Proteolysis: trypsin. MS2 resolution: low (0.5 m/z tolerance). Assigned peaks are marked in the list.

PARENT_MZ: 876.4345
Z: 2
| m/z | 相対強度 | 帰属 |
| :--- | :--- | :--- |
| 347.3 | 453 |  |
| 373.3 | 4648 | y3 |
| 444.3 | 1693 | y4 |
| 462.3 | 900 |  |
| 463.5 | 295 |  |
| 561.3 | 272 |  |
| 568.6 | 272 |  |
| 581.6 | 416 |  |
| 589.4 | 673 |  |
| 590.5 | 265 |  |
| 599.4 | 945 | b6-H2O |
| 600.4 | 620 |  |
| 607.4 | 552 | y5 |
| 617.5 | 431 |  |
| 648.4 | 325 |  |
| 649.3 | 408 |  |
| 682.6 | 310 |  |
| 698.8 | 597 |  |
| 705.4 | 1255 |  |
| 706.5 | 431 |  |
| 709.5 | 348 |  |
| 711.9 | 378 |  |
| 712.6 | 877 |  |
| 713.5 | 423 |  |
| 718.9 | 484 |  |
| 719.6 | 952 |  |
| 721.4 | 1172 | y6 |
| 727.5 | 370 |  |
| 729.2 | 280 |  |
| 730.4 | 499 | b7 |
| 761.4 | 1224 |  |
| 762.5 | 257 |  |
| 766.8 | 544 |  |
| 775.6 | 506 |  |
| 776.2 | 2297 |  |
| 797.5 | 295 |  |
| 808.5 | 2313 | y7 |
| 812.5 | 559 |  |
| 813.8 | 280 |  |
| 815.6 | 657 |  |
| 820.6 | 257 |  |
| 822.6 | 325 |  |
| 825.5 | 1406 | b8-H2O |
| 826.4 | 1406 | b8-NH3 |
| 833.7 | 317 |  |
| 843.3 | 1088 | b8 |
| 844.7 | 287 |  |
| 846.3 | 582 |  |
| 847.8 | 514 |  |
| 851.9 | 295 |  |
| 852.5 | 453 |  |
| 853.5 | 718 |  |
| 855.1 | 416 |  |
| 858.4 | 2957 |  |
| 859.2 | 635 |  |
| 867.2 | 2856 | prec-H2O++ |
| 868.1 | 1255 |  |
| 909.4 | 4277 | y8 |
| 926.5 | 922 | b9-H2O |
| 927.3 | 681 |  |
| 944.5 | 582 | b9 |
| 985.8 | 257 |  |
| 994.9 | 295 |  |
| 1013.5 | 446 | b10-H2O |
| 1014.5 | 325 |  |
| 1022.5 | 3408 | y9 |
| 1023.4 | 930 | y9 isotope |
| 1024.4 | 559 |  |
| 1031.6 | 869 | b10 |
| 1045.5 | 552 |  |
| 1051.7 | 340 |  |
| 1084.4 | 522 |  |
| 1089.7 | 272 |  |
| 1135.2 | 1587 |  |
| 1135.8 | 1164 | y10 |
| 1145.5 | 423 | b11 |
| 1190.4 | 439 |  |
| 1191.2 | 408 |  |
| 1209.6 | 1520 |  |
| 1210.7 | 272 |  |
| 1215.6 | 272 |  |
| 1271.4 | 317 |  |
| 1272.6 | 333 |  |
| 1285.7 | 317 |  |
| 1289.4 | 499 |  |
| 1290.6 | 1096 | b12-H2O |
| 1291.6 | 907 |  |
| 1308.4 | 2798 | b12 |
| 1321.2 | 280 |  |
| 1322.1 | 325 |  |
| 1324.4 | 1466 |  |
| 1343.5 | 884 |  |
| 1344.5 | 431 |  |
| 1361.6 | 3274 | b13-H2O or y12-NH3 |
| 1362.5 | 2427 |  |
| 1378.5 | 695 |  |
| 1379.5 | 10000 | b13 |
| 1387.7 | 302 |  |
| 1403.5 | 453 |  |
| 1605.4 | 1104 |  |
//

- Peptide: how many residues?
  It has 16 residues.

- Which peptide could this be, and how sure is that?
  - ASNTGWLLTSNYAPEK (prob. 99%)

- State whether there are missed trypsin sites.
  No.

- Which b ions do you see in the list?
  b7, b8, b9, b10, b11, b12 and b13.